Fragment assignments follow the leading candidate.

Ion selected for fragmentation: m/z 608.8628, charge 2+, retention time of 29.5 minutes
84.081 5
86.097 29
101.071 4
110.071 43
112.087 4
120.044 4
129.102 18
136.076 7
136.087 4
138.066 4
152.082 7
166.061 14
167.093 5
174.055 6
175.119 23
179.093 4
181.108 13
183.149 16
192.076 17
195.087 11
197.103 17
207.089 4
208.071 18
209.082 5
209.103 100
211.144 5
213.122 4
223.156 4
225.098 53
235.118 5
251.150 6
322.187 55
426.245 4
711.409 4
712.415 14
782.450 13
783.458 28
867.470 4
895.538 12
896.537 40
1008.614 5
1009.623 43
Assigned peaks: y1 (175.119), y4 (426.245), y7 (711.409), y8 (782.450), y9 (895.538), y10 (1008.614), b2 (209.103), b3 (322.187), a2 (181.108), internal-HL-CO (223.156), internal-HL (251.150), imm L/I (86.097), imm H (110.071), imm R-NH3 (112.087)
Shortlist:
#1 AHLIATIAPGPR - confident, 99%
Chemical formula: C55H93N17O14; Explained intensity: 46%; Measured neutral mass: 1215.711 Da

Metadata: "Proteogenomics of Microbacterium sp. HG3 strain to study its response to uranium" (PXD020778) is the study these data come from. Sample: Microbacterium sp. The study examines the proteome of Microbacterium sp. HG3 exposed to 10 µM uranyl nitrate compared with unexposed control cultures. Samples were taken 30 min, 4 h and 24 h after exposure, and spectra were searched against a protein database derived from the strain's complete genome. The digesting enzyme was trypsin. Run on Q Exactive HF.